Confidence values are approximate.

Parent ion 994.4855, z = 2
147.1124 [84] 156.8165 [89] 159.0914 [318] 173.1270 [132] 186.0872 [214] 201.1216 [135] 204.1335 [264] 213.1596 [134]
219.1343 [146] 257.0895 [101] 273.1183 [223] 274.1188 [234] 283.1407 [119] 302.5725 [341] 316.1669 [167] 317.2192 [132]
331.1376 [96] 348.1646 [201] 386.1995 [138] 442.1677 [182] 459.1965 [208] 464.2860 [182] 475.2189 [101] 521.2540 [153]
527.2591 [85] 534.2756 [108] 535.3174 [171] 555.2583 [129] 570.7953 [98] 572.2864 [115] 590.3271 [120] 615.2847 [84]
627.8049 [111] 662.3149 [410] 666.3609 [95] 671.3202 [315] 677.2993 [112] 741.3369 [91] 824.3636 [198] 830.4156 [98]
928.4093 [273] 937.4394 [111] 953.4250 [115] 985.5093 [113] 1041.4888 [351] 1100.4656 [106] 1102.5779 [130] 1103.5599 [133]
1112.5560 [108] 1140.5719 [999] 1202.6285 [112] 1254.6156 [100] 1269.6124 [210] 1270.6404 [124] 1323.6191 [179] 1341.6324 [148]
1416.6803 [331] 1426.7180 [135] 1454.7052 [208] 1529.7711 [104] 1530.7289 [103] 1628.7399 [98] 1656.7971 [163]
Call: WSGQIFEPVDYMAFIGK
Certainty: 99%
Mods: none | Chemical formula: C95H134N20O25S | Monoisotopic mass: 1986.9550 Da | Precursor error: +0.7 ppm | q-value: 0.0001 | Protein: Rieske domain-containing protein (ASPBRDRAFT_43625, A0A1L9UKJ0) | Residues: 350-366
Ions assigned: y1 +K = 147.11; y2 +G = 204.13; y3 +I = 317.22; y4 +F = 464.29; y5 +A = 535.32; y6 +M = 666.36; y10 = 1140.57; y10(2+) = 570.80; y11 +E = 1269.61; y12 +F = 1416.68; y13 +I = 1529.77; b2 +WS = 274.12; b3 +G = 331.14; b4 +Q = 459.20; b5 +I = 572.29; b4-NH3 = 442.17; b5-NH3 = 555.26; b8-NH3 = 928.41; internal SGQ = 273.12; internal SGQI = 386.20; internal PVDY = 475.22; immonium W = 159.09

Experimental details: The sample was obtained from Aspergillus brasiliensis CBS 101740. Sample conditions: strain: CBS 101740; material: conidia; treatment: pulsed light; dose: 1.24 J/cm2. Cleavage enzyme: trypsin. The spectra were recorded on Q Exactive HF.